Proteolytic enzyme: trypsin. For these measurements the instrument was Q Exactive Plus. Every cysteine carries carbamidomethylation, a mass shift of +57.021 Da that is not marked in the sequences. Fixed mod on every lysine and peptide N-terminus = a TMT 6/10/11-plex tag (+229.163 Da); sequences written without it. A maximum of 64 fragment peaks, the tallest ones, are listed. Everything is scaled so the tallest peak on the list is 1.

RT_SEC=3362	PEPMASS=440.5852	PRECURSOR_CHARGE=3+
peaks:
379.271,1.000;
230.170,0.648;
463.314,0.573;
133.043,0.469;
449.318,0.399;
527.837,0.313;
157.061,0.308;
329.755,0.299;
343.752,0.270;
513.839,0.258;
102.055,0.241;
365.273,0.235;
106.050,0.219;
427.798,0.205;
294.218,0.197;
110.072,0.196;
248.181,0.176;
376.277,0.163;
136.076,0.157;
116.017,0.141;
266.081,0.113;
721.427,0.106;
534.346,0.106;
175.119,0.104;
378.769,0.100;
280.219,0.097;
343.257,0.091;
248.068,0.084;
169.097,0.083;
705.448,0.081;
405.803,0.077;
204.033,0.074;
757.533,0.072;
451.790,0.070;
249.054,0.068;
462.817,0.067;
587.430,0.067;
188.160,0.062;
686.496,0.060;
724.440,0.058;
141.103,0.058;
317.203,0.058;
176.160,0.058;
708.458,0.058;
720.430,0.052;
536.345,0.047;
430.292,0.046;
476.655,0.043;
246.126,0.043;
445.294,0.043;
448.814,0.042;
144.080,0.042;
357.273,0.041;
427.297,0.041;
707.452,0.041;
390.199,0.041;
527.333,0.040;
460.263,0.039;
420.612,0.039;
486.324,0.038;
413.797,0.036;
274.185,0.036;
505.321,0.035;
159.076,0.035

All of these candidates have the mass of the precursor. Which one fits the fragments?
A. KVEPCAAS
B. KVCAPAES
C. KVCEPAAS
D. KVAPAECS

Option D. Matched b and y ions stand at 5 for A, 5 for B, 5 for C and 11 for D.

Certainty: 0.99
Matched peaks:
102.055 immonium E
106.050 y1
133.043 immonium C(cam)
230.170 whole tag
248.068 y2-H2O
266.081 y2
294.218 b1++
343.752 b2++
379.271 b3++
427.798 b4++
463.314 b5++
527.837 b6++
587.430 b1
686.496 b2
757.533 b3